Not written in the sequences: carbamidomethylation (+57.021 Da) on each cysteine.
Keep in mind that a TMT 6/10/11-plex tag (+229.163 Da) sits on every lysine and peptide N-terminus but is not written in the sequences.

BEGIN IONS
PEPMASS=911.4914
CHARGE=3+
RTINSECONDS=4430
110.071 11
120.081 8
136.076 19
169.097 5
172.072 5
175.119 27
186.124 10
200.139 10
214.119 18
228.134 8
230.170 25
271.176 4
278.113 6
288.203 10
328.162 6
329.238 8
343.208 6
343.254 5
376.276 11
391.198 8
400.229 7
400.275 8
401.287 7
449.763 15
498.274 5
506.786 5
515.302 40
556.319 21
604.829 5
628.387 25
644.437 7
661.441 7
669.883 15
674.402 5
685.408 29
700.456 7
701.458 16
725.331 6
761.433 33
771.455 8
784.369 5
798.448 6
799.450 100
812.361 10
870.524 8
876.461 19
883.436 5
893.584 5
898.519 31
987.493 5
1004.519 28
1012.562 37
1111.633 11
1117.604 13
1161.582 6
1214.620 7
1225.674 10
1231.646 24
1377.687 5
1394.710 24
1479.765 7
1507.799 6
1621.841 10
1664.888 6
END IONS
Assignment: VADLGNVNVNLYNLQDSCLLIR
Estimated confidence: very high
Other candidates: none
Mass error: -0.2 ppm
Explained intensity: 76%
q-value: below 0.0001
Species: Mus musculus
Neutral mass: 2731.452 Da
Residues the ladder does not order: C18-L19
Ion assignments: y1 = 175.119, y2 = 288.203, y3 = 401.287, y5 = 674.402, y6 = 761.433, y7 = 876.461, y8 = 1004.519, y9 = 1117.604, y10 = 1231.646, y11 = 1394.710, y12 = 1507.799, y13 = 1621.841, b1 = 329.238, b2 = 400.275, b3 = 515.302, b4 = 628.387, b5 = 685.408, b6 = 799.450, b7 = 898.519, b8 = 1012.562, b9 = 1111.633, b10 = 1225.674, y2-NH3 = 271.176, y8-NH3 = 987.493, y10-NH3 = 1214.620, y11-NH3 = 1377.687, a6 = 771.455, a7 = 870.524, int GN = 172.072, int NV-CO = 186.124, int NL-CO = 200.139, int NV = 214.119, int NL = 228.134, int YN = 278.113, int NVN = 328.162, int NLY = 391.198, imm Y = 136.076, cleaved tag = 230.170

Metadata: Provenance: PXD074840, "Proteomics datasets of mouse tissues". Organism(s): Mus musculus. Sample conditions: strain: C57BL/6N; sex: male and female mixed in TMT set. Digestion protease: trypsin. Fragmentation: HCD; instrument: Orbitrap Exploris 240.